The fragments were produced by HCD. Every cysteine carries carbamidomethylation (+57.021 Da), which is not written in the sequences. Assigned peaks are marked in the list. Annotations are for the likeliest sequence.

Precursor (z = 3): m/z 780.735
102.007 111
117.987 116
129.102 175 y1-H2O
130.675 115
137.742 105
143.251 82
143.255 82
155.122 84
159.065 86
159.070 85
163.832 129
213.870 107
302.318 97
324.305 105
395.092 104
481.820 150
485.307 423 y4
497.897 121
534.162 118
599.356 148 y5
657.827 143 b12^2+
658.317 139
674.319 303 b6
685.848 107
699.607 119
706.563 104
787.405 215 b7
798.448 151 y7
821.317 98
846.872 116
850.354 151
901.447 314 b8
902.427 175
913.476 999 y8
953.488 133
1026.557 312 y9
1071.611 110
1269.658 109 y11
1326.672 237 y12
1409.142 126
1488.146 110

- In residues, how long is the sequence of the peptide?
  A total of 21 residues.

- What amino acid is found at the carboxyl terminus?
  K (lysine).

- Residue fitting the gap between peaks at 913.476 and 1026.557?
  That is a gap of 113.081, so it matches leucine or isoleucine (L/I) (residue mass 113.084).

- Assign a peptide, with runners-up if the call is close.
    N(deam)LKDMALNIGNEIDAQNPQIK (0.99)

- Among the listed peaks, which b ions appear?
  b6, b7, b8 and b12.